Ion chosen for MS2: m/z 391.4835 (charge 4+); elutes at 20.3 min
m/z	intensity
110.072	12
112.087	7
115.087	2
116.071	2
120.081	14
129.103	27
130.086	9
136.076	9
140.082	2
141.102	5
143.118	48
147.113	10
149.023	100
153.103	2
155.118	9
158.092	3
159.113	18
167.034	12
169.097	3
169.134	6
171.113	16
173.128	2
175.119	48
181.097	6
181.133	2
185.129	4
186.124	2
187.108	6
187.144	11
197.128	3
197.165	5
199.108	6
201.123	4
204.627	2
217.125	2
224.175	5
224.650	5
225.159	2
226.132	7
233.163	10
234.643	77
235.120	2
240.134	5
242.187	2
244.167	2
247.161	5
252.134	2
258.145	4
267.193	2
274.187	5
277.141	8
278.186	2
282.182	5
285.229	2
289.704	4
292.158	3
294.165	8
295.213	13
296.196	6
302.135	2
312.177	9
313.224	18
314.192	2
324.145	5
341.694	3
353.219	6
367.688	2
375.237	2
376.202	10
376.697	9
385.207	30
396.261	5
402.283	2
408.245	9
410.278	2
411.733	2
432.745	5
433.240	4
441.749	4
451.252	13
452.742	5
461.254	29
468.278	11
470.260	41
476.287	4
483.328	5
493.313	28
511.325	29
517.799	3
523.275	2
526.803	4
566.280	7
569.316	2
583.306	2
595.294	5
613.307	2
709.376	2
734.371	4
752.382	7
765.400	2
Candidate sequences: {"KLAPTIGISVDHRR": "99%"}
Modified residues: none
Formula: C68H119N23O19
Matched intensity: 64%
Cleavages seen: 11 of 13
Precursor neutral mass: 1561.905 Da
Order not shown by the fragments: K1-L2, H12-R13
Fragment ions: y(1) at 175.119 | y(3) at 468.278 | y(3)++ at 234.643 | y(4) at 583.306 | y(4)++ at 292.158 | y(5)++ at 341.694 | y(6)++ at 385.207 | y(7)++ at 441.749 | y(8)++ at 470.260 | y(9)++ at 526.803 | b(2) at 242.187 | b(3) at 313.224 | b(4) at 410.278 | b(5) at 511.325 | y(1)-NH3 at 158.092 | y(2)-NH3 at 314.192 | y(3)-NH3 at 451.252 | y(3)-NH3++ at 226.132 | y(4)-NH3 at 566.280 | y(6)-NH3 at 752.382 | y(6)-H2O++ at 376.202 | y(6)-NH3++ at 376.697 | y(7)-H2O++ at 432.745 | y(7)-NH3++ at 433.240 | y(8)-H2O++ at 461.254 | y(9)-H2O++ at 517.799 | b(2)-H2O at 224.175 | b(2)-NH3 at 225.159 | b(3)-H2O at 295.213 | b(3)-NH3 at 296.196 | b(4)-NH3++ at 197.128 | b(5)-H2O at 493.313 | b(5)-H2O++ at 247.161 | a(3) at 285.229 | a(5) at 483.328 | int(AP-CO) at 141.102 | int(IG-CO) at 143.118 | int(SV-CO) at 159.113 | int(AP) at 169.097 | int(IG) at 171.113 | int(IS-CO) at 173.128 | int(PT-H2O) at 181.097 | int(LA) at 185.129 | int(SV) at 187.108 | int(PT) at 199.108 | int(IS) at 201.123 | int(GIS-H2O) at 240.134 | int(GIS) at 258.145 | int(LAP) at 282.182 | int(HR) at 294.165 | int(SVD) at 302.135 | immonium H at 110.072 | immonium R-NH3 at 112.087

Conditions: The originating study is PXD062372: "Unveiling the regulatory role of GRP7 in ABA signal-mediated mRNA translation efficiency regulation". Species of origin: Arabidopsis thaliana. Sample conditions: material: seedlings, 3 days old; strain: Col-0; genotype: pACTIN2::FLAG-eL18y transgenic; extract: anti-FLAG immunoprecipitate; method: in-gel digest, nanoLC-MS/MS Q Exactive. Protease for the digest: trypsin. Fragmentation type: HCD.